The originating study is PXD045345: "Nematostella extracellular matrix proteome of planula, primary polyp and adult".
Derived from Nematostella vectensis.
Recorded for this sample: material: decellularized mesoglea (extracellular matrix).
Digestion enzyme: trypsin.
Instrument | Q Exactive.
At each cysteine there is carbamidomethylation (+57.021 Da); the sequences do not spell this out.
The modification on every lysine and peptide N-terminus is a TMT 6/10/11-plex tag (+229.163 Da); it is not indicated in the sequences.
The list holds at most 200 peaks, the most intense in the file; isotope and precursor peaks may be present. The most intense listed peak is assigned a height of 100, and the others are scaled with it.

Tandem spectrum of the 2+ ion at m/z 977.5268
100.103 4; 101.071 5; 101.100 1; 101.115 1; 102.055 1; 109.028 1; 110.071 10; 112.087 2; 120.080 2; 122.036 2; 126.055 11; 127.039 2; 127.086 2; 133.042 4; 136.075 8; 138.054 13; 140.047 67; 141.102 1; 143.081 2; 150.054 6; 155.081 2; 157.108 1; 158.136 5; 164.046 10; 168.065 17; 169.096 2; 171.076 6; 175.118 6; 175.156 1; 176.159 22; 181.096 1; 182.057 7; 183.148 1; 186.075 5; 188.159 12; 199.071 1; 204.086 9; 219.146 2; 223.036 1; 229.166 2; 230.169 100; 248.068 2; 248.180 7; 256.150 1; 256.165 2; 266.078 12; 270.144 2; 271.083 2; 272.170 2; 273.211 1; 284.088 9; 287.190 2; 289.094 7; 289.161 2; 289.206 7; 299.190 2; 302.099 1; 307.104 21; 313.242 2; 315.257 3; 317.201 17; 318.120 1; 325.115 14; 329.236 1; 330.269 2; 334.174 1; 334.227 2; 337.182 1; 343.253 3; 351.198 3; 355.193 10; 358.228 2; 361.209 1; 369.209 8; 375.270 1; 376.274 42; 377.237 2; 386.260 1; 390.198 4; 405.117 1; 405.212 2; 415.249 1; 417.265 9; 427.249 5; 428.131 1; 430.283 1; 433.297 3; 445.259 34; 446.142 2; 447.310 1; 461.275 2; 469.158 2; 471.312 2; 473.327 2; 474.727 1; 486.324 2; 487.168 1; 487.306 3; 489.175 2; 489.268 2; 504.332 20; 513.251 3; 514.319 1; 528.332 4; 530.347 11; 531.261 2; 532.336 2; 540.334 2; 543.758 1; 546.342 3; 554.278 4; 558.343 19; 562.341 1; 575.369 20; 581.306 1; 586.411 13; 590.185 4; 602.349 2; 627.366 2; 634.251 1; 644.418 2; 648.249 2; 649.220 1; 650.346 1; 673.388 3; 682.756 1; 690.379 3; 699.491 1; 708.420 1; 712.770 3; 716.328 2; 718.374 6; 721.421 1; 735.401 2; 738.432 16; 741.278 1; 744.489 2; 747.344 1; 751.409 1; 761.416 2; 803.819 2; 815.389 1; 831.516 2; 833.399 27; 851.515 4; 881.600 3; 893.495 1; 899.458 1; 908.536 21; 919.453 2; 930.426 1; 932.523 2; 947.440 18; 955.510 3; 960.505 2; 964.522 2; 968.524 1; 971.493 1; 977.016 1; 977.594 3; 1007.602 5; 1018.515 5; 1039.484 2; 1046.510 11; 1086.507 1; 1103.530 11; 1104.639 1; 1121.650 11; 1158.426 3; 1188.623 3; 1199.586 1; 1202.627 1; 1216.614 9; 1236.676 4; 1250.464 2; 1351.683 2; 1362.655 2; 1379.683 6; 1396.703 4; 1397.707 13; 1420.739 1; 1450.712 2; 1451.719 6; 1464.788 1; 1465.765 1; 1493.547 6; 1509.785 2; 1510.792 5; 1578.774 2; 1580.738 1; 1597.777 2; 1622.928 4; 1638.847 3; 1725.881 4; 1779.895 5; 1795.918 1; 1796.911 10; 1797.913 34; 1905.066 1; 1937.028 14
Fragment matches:
* 230.169 = intact tag
* 376.274 = y1
* 445.259 = b2
* 833.399 = b5
* 908.536 = y6
* 575.369 = y3
* 504.332 = y2
* 558.343 = b3
* 947.440 = b6
* 317.201 = b1
* 738.432 = y4
* 1121.650 = y8
* 530.347 = a3
* 1046.510 = b7
* 1103.530 = b8
* 1216.614 = b9
* 417.265 = a2
* 136.075 = Imm-Y
* 289.206 = a1
* 718.374 = b4
* 1379.683 = b10
* 101.071 = Imm-Q
* 1007.602 = y7
* 427.249 = b2-H2O
* 1018.515 = a7
* 1396.703 = y10
* 133.042 = Imm-C(cam)
* 1236.676 = y9
* 851.515 = y5
* 487.306 = y2-NH3
* 690.379 = a4
* 1188.623 = a9
* 919.453 = a6
* 1450.712 = b11
* 1351.683 = a10
* 1362.655 = b10-NH3
* 1578.774 = b12
* 405.212 = int. GLYA
* 486.324 = y2-H2O
* 489.175 = int. CDNV
* 540.334 = b3-H2O
* 1509.785 = y11
* 968.524 = p-H2O++
* 815.389 = b5-H2O
* 1086.507 = b8-NH3
* 1199.586 = b9-NH3
* 334.174 = int. GLY
Potential peptides: {"SQICDNVGLYAQK": "very strong"}
Chemical formula: C79[13C]8H142N20[15N]2O26S; Monoisotopic mass: 1953.0395 Da; Mass error: -0.3 ppm; Share of listed intensity explained: 44%; Backbone bonds with an ion: 12 of 12; Precursor neutral mass: 1953.039 Da; Stretches of unproven order: none